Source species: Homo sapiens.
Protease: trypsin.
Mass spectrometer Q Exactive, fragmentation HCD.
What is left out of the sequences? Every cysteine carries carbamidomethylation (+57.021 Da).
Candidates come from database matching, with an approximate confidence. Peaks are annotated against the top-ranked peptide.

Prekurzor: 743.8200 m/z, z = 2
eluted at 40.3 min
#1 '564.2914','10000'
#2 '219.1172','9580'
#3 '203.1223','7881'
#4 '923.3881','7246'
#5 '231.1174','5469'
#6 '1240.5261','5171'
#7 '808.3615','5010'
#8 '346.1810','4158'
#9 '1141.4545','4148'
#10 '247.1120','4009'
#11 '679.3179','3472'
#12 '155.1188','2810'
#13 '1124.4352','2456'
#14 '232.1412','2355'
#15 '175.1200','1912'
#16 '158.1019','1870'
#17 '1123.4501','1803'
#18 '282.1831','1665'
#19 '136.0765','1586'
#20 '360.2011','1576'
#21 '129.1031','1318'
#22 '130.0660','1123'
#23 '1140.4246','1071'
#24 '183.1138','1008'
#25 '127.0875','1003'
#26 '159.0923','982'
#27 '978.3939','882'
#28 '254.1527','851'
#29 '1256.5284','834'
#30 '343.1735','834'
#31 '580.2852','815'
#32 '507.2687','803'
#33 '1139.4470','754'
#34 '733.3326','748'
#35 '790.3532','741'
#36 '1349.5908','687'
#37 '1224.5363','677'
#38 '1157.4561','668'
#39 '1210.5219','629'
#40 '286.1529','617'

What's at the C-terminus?
The residue is arginine (R).

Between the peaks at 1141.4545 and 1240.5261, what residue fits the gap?
The difference is 99.0716, which corresponds to valine (V), residue mass 99.0684.

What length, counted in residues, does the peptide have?
12 residues.

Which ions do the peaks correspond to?
175.12 = y1; 232.14 = y2; 360.20 = y3; 507.27 = y4; 564.29 = y5; 679.32 = y6; 808.36 = y7; 923.39 = y8; 1141.45 = y9; 1240.53 = y10; 247.11 = b2; 346.18 = b3; 343.17 = y3-NH3; 790.35 = y7-H2O; 1123.45 = y9-H2O; 1124.44 = y9-NH3; 183.11 = b2-CH4SO; 282.18 = b3-CH4SO; 219.12 = a2; 159.09 = imm W

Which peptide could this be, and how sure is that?
M[Oxidation]VVW[Dioxidation]DEDGFQGR (confidence 90%)

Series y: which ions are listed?
y1, y2, y3, y4, y5, y6, y7, y8, y9 and y10.